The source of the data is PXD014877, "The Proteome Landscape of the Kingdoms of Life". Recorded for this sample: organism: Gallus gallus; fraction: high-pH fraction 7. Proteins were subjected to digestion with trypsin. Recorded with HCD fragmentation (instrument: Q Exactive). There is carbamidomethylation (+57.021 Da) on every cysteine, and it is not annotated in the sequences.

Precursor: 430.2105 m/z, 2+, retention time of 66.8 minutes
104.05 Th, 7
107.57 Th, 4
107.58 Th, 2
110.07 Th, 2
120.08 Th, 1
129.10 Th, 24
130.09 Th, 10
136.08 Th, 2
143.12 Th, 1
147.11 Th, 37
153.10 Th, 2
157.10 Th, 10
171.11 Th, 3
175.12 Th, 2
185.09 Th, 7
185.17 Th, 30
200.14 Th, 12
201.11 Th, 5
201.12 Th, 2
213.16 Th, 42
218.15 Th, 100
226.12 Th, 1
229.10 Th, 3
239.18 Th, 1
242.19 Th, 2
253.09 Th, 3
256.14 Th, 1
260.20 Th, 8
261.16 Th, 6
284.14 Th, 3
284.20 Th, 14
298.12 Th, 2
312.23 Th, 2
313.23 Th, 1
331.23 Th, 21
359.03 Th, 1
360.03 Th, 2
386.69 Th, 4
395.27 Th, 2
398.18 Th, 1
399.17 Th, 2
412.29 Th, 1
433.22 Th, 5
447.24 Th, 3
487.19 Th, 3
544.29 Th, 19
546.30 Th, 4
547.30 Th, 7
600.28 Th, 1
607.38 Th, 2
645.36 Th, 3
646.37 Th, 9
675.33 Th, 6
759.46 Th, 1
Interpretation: SPMPWNK
Assignment confidence: near certain
PTMs: none | Monoisotopic mass: 858.4058 Da | Matched intensity: 30% | Source protein: RNA cytosine-C(5)-methyltransferase NSUN2 (NSUN2, Q5ZLV4) | Position in protein: 431-437 | Protein's organism: Gallus gallus | Residues the ladder does not order: none
Peaks accounted for:
y(1)+: 147.11
y(2)+: 261.16
y(3)+: 447.24
y(4)+: 544.29
y(5)+: 675.33
y(6)++: 386.69
b(2)+: 185.09
y(1)-H2O+: 129.10
y(1)-NH3+: 130.09
b(3)-H2O+: 298.12
a(2)+: 157.10
int PWN: 398.18
imm M: 104.05